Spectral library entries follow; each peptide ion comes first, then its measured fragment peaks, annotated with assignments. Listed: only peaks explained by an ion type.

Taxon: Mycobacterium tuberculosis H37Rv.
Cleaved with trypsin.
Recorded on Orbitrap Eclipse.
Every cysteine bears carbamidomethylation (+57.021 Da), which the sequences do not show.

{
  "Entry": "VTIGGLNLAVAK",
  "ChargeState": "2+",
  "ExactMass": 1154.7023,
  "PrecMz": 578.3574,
  "masses": [129.102, 130.086, 147.113, 173.128, 183.112, 201.123, 218.150, 388.259, 785.487, 842.507, 955.589],
  "heights": [50, 28, 100, 32, 10, 29, 11, 9, 17, 89, 30],
  "ion": ["y1-18", "y1-17", "y1", "a2", "b2-18", "b2", "y2", "y4", "y8", "y9", "y10"]
}
Match probability: 99%

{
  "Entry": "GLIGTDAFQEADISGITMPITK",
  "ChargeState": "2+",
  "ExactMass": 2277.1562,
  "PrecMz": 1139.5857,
  "masses": [143.117, 171.112, 248.160, 284.196, 312.190, 345.140, 387.187, 424.256, 458.297, 539.284, 557.290, 589.337, 610.320, 690.385, 860.491, 947.521, 1060.606, 1175.628, 1246.668, 1375.711],
  "heights": [7, 6, 27, 7, 8, 8, 7, 9, 100, 7, 6, 13, 7, 24, 14, 29, 12, 15, 18, 12],
  "ion": ["a2", "b2", "y2", "b3", "internal PIT", "internal GTDA", "internal IGTD", "b5-18", "y4", "b6-18", "b6", "y5", "b7-18", "y6", "y8", "y9", "y10", "y11", "y12", "y13"]
}
Match probability: 99%